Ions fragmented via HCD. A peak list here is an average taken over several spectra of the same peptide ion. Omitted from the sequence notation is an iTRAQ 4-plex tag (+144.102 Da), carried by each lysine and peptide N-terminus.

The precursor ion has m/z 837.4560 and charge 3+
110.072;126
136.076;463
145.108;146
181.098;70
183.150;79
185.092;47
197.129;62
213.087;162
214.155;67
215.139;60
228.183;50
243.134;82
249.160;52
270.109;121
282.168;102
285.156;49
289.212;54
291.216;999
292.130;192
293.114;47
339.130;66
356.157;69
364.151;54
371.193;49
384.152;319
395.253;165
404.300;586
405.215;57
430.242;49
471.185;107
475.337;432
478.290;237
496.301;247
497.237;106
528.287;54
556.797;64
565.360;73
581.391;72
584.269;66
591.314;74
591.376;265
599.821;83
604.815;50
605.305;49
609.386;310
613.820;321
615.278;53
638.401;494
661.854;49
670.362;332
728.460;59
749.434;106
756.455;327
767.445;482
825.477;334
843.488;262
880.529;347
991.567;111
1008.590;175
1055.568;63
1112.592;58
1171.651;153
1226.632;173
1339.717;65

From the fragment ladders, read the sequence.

The precursor has m/z 837.4560 and charge 3+, which gives a neutral mass of 2509.346 Da.

Series: y; read from: C-terminus; start: water plus a proton (19.018):
y1 291.216: +272.198 = K(+144.10)
y2 404.300: +113.084 = L/I
y3 475.337: +71.037 = A
y4 638.401: +163.064 = Y
y5 767.445: +129.044 = E
y6 880.529: +113.084 = L/I
y7 1008.590: +128.061 = Q
y8 1171.651: +163.061 = Y
Mass difference, last y ion to MH+: 1338.70 = a stretch that the mass alone does not identify

The b ladder begins at 1.007 (a proton) and is read from the N-terminus:
b1 282.168: +281.161 = H with the terminal +144.10
b2 395.253: +113.085 = L/I
b3 496.301: +101.048 = T
b4 609.386: +113.085 = L/I
b5 756.455: +147.069 = F
b6 843.488: +87.033 = S
b8 1055.568: +212.080 = a gap, perhaps D + P
b9 1112.592: +57.024 = G
b10 1226.632: +114.040 = N
b11 1339.717: +113.085 = L/I

Partial sequence: HLTLFS<212.080>GNLYQLEYALK. Any L could be I.

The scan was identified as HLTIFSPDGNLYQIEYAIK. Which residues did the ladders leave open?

The gap of 212.080 is PD, calculated 212.080.
The whole peptide comes to 2509.346 Da, against 2509.346 measured.

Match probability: 99%
Explained peaks: 291.216 [y1], 404.300 [y2], 475.337 [y3], 638.401 [y4], 767.445 [y5], 880.529 [y6], 1008.590 [y7], 1171.651 [y8], 282.168 [b1], 395.253 [b2], 496.301 [b3], 609.386 [b4], 756.455 [b5], 843.488 [b6], 1055.568 [b8], 528.287 [b8^2+], 1112.592 [b9], 556.797 [b9^2+], 1226.632 [b10], 613.820 [b10^2+], 1339.717 [b11], 670.362 [b11^2+], 749.434 [y5-18], 991.567 [y7-17], 478.290 [b3-18], 591.376 [b4-18], 825.477 [b6-18], 604.815 [b10-18^2+], 605.305 [b10-17^2+], 661.854 [b11-17^2+], 581.391 [a4], 728.460 [a5], 185.092 [int(SP)], 197.129 [int(LT-18)], 213.087 [int(PD)], 215.139 [int(LT)], 243.134 [int(IE)], 270.109 [int(PDG)], 285.156 [int(GNL)], 292.130 [int(YQ)], 293.114 [int(EY)], 364.151 [int(EYA)], 371.193 [int(QIE)], 384.152 [int(PDGN)], 405.215 [int(LYQ)], 497.237 [int(PDGNL)], 110.072 [Imm-H], 136.076 [Imm-Y], 145.108 [tag ion]